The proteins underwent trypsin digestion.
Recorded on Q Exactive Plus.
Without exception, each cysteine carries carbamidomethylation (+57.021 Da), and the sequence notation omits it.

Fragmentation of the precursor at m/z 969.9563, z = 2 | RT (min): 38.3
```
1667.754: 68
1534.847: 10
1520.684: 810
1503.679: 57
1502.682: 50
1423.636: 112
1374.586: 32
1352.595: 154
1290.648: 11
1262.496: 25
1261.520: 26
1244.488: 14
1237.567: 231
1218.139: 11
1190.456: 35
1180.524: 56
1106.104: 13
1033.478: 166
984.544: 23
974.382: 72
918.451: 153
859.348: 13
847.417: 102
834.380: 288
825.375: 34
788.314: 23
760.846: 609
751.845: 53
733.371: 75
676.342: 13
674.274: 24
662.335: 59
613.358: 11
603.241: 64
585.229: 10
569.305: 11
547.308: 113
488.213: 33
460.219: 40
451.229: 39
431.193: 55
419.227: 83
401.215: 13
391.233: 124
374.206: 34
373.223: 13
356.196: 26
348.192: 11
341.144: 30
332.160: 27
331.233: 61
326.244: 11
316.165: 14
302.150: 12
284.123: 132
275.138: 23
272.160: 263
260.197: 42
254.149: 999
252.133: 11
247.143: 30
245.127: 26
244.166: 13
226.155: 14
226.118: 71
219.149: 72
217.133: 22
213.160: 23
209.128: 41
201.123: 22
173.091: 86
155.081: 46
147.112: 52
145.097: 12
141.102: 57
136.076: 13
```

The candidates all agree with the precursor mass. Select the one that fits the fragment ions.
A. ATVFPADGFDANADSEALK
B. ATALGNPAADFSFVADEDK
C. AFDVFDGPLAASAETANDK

Answer: A (ATVFPADGFDANADSEALK). Matched b and y ions per candidate: 19 for A, 2 for B and 1 for C.

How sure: firm
Annotated peaks:
* 147.11 = y1
* 260.20 = y2
* 331.23 = y3
* 547.31 = y5
* 662.34 = y6
* 733.37 = y7
* 847.42 = y8
* 918.45 = y9
* 1033.48 = y10
* 1237.57 = y12
* 1352.60 = y13
* 1423.64 = y14
* 1520.68 = y15
* 760.85 = y15(2+)
* 1667.75 = y16
* 834.38 = y16(2+)
* 173.09 = b2
* 272.16 = b3
* 419.23 = b4
* 1502.68 = y15-H2O
* 751.85 = y15-H2O(2+)
* 825.38 = y16-H2O(2+)
* 155.08 = b2-H2O
* 254.15 = b3-H2O
* 401.22 = b4-H2O
* 569.31 = b6-H2O
* 1374.59 = b14-H2O
* 145.10 = a2
* 244.17 = a3
* 391.23 = a4
* 201.12 = internal-TV
* 217.13 = internal-FP-CO
* 219.15 = internal-VF-CO
* 245.13 = internal-FP
* 247.14 = internal-VF
* 284.12 = internal-PAD
* 316.17 = internal-FPA
* 341.14 = internal-PADG
* 348.19 = internal-TVF
* 431.19 = internal-FPAD
* 488.21 = internal-PADGF
* 603.24 = internal-PADGFD
* 1503.68 = y15-H2O 13C